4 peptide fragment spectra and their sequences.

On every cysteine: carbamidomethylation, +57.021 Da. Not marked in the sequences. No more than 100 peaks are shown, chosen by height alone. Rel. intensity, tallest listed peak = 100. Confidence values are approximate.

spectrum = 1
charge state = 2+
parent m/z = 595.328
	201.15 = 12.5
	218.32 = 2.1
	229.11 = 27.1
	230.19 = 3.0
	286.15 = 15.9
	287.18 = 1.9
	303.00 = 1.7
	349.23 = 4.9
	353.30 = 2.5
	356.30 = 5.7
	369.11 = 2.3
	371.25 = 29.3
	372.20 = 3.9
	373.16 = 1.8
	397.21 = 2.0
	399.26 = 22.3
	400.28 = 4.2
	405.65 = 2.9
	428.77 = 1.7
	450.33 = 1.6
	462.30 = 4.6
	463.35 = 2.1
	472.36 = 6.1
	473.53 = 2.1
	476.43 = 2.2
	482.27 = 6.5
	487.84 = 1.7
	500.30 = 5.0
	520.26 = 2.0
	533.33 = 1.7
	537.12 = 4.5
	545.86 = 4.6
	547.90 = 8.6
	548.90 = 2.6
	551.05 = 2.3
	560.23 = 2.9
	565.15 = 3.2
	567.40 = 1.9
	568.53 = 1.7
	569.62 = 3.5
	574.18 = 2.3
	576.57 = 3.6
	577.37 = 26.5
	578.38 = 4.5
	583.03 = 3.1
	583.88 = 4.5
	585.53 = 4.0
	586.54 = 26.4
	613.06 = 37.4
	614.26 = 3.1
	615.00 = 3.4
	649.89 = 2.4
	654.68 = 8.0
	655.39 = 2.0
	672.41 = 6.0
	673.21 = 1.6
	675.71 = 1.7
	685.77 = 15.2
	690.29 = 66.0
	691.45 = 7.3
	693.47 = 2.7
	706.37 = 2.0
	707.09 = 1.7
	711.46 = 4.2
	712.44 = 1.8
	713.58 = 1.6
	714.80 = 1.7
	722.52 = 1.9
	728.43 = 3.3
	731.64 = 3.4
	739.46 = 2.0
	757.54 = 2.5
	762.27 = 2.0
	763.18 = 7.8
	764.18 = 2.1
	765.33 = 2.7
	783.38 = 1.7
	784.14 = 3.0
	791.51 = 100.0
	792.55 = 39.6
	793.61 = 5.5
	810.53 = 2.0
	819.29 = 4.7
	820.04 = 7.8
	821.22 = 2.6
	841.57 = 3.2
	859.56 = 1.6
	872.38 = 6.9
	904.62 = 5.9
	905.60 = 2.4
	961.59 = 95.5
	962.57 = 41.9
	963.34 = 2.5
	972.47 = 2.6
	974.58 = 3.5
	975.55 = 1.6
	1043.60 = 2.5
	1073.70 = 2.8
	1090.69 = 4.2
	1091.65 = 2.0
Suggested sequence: VEGITLDIMAK
Estimated confidence: 0.99
Formula: C52H92N12O17S
Observed mass: 1188.641 Da
Annotated peaks:
- 218.32: y2
- 349.23: y3
- 462.30: y4
- 577.37: y5
- 690.29: y6
- 791.51: y7
- 904.62: y8
- 961.59: y9
- 1090.69: y10
- 229.11: b2
- 286.15: b3
- 399.26: b4
- 500.30: b5
- 728.43: b7
- 841.57: b8
- 972.47: b9
- 1043.60: b10
- 672.41: y6-H2O
- 482.27: b5-H2O
- 371.25: a4
- 201.15: a2 or y2-NH3
- 586.54: parent-H2O++
- 400.28: b4 M+1
- 578.38: y5 M+1
- 691.45: y6 M+1
- 792.55: y7 M+1
- 905.60: y8 M+1
- 962.57: y9 M+1
- 1091.65: y10 M+1

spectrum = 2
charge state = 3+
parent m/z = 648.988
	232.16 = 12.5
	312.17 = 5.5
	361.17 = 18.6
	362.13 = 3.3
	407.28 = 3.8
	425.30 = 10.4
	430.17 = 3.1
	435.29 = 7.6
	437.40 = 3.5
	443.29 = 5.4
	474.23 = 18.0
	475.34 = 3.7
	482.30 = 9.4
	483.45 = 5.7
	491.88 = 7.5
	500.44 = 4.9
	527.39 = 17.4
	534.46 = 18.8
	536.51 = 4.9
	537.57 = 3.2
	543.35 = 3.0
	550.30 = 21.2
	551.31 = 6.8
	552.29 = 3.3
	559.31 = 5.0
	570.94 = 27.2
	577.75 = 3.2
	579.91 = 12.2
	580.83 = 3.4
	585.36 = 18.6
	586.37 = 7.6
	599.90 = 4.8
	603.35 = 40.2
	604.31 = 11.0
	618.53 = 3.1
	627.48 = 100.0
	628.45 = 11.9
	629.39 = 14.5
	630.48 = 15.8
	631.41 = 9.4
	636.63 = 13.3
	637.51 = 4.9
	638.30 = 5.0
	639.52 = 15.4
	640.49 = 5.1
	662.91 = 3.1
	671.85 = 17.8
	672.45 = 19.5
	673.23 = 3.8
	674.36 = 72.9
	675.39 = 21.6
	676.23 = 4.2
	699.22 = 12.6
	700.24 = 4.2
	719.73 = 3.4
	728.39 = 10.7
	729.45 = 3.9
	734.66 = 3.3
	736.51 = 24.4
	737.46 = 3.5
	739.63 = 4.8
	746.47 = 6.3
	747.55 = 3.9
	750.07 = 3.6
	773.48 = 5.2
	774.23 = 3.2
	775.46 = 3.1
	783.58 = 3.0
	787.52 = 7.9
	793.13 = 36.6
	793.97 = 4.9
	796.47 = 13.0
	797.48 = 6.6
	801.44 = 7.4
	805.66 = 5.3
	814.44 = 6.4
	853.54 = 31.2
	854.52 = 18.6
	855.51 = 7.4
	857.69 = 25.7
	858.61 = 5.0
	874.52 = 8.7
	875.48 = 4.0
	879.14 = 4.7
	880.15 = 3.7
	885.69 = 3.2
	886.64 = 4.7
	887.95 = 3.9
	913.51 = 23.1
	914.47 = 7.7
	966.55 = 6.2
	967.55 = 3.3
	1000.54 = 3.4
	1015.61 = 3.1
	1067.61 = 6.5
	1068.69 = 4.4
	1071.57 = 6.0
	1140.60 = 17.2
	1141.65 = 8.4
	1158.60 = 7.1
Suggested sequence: VAEENGVDVSASIAELEGR
Estimated confidence: 0.99
Formula: C80H133N23O33
Source protein: acetyl-CoA carboxytransferase (CHLRE_12g519100v5, A8J646)
Observed mass: 1943.942 Da
Annotated peaks:
- 232.16: y2
- 361.17: y3
- 474.23: y4
- 603.35: y5
- 674.36: y6
- 787.52: y7
- 874.52: y8
- 887.95: y17++
- 543.35: b5
- 699.22: b7
- 913.51: b9
- 1000.54: b10
- 1071.57: b11
- 1158.60: b12
- 579.91: b12++
- 636.63: b13++
- 671.85: b14++
- 736.51: b15++
- 793.13: b16++
- 857.69: b17++
- 585.36: y5-H2O
- 527.39: b11-H2O++
- 570.94: b12-H2O++
- 627.48: b13-H2O++
- 362.13: y3 M+1
- 475.34: y4 M+1
- 604.31: y5 M+1
- 675.39: y6 M+1
- 700.24: b7 M+1
- 875.48: y8 M+1

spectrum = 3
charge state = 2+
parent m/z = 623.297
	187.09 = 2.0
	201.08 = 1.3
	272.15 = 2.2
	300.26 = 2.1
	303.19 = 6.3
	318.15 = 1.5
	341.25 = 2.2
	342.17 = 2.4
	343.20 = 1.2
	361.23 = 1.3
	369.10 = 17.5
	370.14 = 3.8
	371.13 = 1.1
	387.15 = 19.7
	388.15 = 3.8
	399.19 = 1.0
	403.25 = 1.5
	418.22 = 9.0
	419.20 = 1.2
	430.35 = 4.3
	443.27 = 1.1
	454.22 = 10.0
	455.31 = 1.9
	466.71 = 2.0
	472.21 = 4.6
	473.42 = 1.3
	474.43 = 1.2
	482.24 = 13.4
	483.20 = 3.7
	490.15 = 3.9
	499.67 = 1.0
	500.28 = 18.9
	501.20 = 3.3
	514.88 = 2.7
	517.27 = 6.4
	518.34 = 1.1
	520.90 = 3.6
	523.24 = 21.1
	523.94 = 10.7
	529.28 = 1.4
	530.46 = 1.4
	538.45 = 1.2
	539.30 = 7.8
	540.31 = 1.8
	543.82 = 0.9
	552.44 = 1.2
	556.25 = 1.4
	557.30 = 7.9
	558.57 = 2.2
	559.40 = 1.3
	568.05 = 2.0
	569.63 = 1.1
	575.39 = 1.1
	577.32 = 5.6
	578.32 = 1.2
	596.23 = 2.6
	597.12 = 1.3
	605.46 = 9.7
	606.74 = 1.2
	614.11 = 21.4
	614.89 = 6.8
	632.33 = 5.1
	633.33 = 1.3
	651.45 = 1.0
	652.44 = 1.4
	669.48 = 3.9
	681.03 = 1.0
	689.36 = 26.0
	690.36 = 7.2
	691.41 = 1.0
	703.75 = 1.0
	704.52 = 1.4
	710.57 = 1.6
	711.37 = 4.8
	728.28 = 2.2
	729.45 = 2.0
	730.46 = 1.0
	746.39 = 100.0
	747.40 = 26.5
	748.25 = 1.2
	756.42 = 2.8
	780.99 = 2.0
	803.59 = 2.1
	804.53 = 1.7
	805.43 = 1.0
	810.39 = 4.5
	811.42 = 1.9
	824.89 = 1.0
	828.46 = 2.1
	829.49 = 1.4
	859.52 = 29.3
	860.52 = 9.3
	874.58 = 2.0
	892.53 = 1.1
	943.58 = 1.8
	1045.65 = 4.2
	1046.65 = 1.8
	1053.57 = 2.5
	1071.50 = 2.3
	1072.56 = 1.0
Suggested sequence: EAWLGGDVDGAR
Estimated confidence: 0.99
Formula: C53H80N16O19
Source protein: PRP1 splicing factor N-terminal domain-containing protein (CHLRE_14g633650v5, A0A2K3CYX5)
Observed mass: 1244.579 Da
Annotated peaks:
- 303.19: y3
- 418.22: y4
- 517.27: y5
- 632.33: y6
- 689.36: y7
- 746.39: y8
- 859.52: y9
- 430.35: y9++
- 1045.65: y10
- 523.24: y10++
- 387.15: b3
- 500.28: b4
- 557.30: b5
- 828.46: b8
- 1071.50: b11
- 728.28: y8-H2O
- 369.10: b3-H2O
- 482.24: b4-H2O
- 539.30: b5-H2O
- 596.23: b6-H2O
- 711.37: b7-H2O
- 810.39: b8-H2O
- 1053.57: b11-H2O
- 472.21: a4
- 388.15: b3 M+1
- 419.20: y4 M+1
- 501.20: b4 M+1
- 518.34: y5 M+1
- 540.31: b5-H2O M+1
- 597.12: b6-H2O M+1
- 633.33: y6 M+1
- 690.36: y7 M+1
- 747.40: y8 M+1
- 811.42: b8-H2O M+1
- 829.49: b8 M+1
- 860.52: y9 M+1
- 1046.65: y10 M+1
- 1072.56: b11 M+1

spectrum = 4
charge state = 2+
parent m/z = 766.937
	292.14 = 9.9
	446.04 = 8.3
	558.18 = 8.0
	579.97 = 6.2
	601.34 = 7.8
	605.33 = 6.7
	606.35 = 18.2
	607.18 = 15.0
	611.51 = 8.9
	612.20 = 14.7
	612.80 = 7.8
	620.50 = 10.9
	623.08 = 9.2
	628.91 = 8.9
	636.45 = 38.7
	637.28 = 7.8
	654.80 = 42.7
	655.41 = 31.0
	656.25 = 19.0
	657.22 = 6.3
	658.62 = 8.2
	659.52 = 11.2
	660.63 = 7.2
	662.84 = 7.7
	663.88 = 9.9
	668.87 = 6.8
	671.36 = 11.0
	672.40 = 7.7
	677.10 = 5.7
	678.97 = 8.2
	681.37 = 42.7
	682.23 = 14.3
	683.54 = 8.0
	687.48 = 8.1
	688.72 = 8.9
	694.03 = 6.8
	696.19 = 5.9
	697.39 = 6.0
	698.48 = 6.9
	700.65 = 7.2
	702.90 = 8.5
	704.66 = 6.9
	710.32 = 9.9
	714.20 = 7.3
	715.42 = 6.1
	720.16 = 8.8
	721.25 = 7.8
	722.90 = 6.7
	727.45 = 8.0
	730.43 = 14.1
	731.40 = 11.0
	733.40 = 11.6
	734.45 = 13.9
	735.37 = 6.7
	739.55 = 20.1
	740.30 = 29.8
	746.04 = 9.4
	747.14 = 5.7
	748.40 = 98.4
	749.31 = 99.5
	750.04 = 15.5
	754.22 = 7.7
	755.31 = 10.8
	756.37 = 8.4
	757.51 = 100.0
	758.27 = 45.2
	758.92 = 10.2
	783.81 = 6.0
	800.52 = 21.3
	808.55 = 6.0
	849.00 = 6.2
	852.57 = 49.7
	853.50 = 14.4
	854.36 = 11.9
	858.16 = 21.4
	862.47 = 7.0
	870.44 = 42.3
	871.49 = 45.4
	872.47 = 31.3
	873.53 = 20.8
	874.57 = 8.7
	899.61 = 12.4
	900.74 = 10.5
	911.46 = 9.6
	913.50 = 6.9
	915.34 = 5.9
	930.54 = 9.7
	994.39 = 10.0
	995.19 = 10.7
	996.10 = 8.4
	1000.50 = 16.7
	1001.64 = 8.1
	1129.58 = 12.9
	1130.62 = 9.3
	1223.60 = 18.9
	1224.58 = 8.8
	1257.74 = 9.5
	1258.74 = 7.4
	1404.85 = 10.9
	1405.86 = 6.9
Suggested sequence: KFQETVELQIGLK
Estimated confidence: 0.90
Formula: C70H117N17O21
Observed mass: 1531.859 Da
Annotated peaks:
- 558.18: y5
- 671.36: y6
- 800.52: y7
- 899.61: y8
- 1000.50: y9
- 1129.58: y10
- 1257.74: y11
- 1404.85: y12
- 702.90: y12++
- 733.40: b6
- 862.47: b7
- 606.35: a5
- 757.51: parent-H2O++
- 1001.64: y9 M+1
- 1130.62: y10 M+1
- 1258.74: y11 M+1
- 1405.86: y12 M+1

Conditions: Sample organism: Chlamydomonas reinhardtii. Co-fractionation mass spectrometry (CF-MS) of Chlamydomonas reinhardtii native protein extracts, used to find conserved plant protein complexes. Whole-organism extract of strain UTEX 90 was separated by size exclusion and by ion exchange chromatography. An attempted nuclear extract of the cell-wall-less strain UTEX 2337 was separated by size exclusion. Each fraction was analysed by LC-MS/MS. Digestion: trypsin. Fragment masses are of low resolution, good to about 0.5 m/z.